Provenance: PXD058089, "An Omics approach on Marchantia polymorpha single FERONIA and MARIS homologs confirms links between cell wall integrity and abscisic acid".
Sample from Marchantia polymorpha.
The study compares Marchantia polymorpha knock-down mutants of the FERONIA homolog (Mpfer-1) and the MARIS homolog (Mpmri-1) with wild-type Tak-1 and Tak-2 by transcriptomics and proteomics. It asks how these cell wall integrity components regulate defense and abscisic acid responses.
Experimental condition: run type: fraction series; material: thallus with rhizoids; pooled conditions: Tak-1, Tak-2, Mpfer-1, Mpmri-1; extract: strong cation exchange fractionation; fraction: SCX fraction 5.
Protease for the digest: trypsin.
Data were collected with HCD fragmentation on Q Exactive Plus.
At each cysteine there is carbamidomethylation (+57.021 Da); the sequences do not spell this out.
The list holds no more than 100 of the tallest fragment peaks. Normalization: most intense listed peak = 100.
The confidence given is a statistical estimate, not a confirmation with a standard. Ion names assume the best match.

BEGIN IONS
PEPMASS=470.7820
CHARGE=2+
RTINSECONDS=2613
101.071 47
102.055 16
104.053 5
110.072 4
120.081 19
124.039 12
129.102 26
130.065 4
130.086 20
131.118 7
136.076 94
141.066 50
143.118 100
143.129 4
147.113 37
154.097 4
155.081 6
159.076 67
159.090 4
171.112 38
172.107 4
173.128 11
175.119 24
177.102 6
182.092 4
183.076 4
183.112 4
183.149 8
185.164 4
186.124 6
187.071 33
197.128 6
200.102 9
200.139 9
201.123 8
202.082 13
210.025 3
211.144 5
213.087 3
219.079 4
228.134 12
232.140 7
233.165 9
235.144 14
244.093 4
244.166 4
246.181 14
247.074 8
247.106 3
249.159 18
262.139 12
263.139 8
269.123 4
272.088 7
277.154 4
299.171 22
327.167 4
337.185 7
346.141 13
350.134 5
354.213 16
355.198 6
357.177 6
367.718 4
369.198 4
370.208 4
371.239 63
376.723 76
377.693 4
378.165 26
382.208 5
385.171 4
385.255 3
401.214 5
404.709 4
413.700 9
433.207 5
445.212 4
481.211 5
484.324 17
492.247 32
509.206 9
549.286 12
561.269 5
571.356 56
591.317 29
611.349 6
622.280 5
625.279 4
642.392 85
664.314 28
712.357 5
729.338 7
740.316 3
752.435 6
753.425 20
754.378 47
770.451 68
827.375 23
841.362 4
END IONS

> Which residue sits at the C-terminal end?
Arginine, i.e. R.

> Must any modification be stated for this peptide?
No, none.

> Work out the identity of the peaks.
| m/z | ion |
|---|---|
| 175.12 | y(1) +R |
| 371.24 | y(3) +PV |
| 484.32 | y(4) +L |
| 571.36 | y(5) +S |
| 642.39 | y(6) +A |
| 770.45 | y(7) +Q |
| 171.11 | b(2) +AV |
| 299.17 | b(3) +Q |
| 370.21 | b(4) +A |
| 354.21 | y(3)-17 |
| 752.44 | y(7)-18 |
| 753.43 | y(7)-17 |
| 376.72 | y(7)-18^2+ |
| 143.12 | a(2) |
| 101.07 | imm. Q |

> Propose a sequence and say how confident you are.
AVQASLPVR
ID confidence: 0.99

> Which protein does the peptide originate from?
YbaK/aminoacyl-tRNA synthetase-associated domain-containing protein (Mp_5g24570, A0AAF6BLV8), residues 203 to 211 (other genes whose proteins hold it: 1).

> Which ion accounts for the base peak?
Ion: a(2). m/z: 143.118. Corresponds to the first 2 residues (AV), charge 1+, minus CO.

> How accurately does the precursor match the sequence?
The deviation from the calculated m/z of 470.7824 is -0.8 ppm.